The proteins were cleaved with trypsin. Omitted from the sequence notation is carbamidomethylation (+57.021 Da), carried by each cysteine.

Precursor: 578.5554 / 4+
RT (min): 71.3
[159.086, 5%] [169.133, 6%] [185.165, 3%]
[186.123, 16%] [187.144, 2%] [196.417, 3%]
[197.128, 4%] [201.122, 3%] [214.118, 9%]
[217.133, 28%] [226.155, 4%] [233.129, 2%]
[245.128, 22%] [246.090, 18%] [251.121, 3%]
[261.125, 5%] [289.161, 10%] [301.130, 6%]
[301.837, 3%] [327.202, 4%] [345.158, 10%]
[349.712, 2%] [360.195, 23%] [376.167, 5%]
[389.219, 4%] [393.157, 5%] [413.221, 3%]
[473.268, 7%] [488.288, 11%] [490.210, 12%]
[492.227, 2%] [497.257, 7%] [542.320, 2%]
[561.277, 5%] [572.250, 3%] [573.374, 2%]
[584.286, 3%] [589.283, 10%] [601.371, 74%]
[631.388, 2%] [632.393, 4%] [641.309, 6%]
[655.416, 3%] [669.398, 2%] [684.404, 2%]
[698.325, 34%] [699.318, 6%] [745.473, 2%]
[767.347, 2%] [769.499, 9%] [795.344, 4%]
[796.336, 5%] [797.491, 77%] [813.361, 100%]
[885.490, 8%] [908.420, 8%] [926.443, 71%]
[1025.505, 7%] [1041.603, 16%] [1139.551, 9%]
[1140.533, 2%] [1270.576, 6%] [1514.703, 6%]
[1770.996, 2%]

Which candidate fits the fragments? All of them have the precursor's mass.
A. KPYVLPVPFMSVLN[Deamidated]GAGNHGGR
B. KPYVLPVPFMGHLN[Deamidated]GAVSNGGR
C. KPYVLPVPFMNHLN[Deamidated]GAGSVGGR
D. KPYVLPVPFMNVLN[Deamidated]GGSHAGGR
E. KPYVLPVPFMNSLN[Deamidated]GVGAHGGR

D, which is KPYVLPVPFMNVLN[Deamidated]GGSHAGGR. Matched b and y ions stand at 11 for A, 11 for B, 12 for C, 19 for D and 13 for E.

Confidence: 98%
Assigned peaks: 813.361: y9, 797.491: b7, 601.371: b5, 926.443: y10, 698.325: y8, 217.133: int. PF-CO, 360.195: y4, 245.128: int. PF, 246.090: int. MN, 1041.603: b9, 186.123: int. NV-CO, 490.210: int. PFMN, 488.288: b4, 289.161: y3, 345.158: int. MNV, 1139.551: y12, 214.118: int. NV, 769.499: a7, 908.420: y10-H2O, 497.257: y5, 1025.505: y11, 169.133: int. PV-CO, 1514.703: y15, 641.309: y7, 1270.576: y13, 796.336: y9-NH3, 393.157: int. FMN, 561.277: y12-H2O 2+, 261.125: int. PY, 376.167: int. PFM, 795.344: y9-H2O, 389.219: b3, 226.155: b2, 197.128: int. PV, 327.202: int. NVL, 584.286: y6, 349.712: b6 2+, 233.129: int. PY-CO, 573.374: a5, 492.227: int. FMNV, 669.398: int. PYVLPV